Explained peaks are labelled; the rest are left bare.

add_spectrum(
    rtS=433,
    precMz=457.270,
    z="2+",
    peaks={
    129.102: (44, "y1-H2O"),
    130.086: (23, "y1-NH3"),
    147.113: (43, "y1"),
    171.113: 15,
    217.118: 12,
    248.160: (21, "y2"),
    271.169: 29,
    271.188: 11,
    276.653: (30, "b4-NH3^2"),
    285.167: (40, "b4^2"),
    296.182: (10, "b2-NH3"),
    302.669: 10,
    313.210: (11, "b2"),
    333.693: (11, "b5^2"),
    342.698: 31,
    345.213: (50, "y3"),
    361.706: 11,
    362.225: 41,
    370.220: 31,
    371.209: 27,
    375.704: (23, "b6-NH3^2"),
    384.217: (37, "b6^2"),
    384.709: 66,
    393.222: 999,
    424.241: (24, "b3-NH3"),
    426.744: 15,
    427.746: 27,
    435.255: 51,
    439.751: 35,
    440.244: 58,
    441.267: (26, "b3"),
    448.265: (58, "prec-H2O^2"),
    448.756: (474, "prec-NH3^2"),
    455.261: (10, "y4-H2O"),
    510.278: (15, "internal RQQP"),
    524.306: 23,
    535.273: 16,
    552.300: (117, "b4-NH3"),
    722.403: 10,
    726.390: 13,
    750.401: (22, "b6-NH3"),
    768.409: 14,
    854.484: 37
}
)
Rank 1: RRQQPTK
Conf.: 0.99
Also possible: none
Formula: C37H68N16O11
Bond coverage: 5 of 6
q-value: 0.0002
Protein: Double-stranded RNA-binding protein Staufen homolog 2 (LOC113496517, A0A7E5VTG6)

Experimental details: The material is from Trichoplusia ni. Sample details: strain: High Five cells; material: purified recombinant human UBR4/KCMF1/CALM1 complex with copurified insect proteins; extract: HisTrap affinity and size-exclusion purification. Protease for the digest: trypsin. Tandem mass spectra were obtained on Orbitrap Exploris 480 by means of HCD fragmentation.